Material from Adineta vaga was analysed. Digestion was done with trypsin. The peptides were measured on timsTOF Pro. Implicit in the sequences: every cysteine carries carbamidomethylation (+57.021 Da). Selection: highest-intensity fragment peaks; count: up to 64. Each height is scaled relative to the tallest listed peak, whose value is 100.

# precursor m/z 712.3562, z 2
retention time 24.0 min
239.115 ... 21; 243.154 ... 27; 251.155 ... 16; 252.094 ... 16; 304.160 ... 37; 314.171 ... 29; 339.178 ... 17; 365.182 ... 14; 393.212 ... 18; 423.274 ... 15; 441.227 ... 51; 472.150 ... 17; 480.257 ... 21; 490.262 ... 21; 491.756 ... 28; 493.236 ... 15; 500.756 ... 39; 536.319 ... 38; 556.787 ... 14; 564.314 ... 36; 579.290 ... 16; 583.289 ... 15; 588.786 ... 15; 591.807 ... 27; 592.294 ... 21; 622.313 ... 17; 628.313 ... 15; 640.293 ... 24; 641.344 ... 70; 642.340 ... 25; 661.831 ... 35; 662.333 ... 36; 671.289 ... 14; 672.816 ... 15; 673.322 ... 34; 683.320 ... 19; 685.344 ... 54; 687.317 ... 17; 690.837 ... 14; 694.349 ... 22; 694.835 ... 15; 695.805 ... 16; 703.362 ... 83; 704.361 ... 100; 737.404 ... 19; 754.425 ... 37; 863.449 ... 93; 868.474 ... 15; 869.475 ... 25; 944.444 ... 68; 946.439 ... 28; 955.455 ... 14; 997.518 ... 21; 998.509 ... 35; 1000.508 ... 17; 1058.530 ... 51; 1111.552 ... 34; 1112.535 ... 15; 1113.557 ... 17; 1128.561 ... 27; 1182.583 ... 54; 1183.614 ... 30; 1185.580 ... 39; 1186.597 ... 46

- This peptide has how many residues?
  It contains 12 residues.

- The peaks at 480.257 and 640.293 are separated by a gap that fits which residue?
  The gap equals 160.036 and corresponds to cysteine (C) with carbamidomethylation, which has a residue mass of 160.031.

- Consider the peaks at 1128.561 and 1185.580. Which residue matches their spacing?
  For a gap of 57.019, the match is glycine (G), with residue mass 57.021.

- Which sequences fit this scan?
  #1 THGAICVMLEHR	firm

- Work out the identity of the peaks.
  441.23	y3
685.34	y5
944.44	y7
1128.56	y9
1185.58	y10
661.83	y11^2+
239.12	b2
480.26	b5
640.29	b6
1112.54	b10
1111.55	y9-NH3
662.33	y11^2+ isotope

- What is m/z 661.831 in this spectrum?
  m/z 661.831 is assigned as y11^2+, that is, the last 11 residues (HGAICVMLEHR), charge 2+.